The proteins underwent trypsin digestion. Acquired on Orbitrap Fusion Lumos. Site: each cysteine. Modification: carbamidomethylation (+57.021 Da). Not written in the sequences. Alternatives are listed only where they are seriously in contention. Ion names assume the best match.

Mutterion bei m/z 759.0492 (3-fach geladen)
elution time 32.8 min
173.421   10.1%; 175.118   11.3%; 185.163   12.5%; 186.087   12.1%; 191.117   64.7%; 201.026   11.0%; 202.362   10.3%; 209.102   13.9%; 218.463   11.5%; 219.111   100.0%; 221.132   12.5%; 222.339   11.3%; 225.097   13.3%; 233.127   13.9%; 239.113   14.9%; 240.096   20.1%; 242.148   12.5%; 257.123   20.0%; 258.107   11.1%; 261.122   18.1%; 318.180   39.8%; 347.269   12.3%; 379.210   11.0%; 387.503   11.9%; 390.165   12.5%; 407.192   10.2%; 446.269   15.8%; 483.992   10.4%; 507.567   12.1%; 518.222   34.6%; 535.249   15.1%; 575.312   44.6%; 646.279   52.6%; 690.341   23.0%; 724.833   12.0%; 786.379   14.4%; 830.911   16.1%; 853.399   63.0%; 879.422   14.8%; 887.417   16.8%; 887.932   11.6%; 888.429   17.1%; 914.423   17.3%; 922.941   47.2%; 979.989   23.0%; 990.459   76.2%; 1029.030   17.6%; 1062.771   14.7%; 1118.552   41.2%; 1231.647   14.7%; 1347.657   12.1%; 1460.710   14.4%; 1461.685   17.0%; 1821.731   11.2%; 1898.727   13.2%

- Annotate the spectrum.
  m/z 175.118: y1 +R
m/z 446.269: y4 +LAS
m/z 575.312: y5 +E
m/z 690.341: y6 +D
m/z 853.399: y7 +Y
m/z 990.459: y8 +H
m/z 1118.552: y9 +K
m/z 1231.647: y10 +I
m/z 1460.710: y12 +ND
m/z 887.417: y15++ +NAQ
m/z 922.941: y16++ +A
m/z 1029.030: y18++ +VI
m/z 219.111: b2 +FA
m/z 318.180: b3 +V
m/z 786.379: y13-NH3++
m/z 914.423: y16-NH3++
m/z 191.117: a2
m/z 186.087: internal-AN
m/z 257.123: internal-ANA

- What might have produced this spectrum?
  FAVIANAQNDIKHYDELASR
Est. probability: 99%

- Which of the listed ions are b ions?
  b2 and b3.

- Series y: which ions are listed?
  y1, y4, y5, y6, y7, y8, y9, y10, y12, y15, y16 and y18.

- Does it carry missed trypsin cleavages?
  The sequence shows 1: after K12.

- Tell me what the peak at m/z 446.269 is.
  mz=446.269; ion=y4; description=the last 4 residues (LASR), charge 1+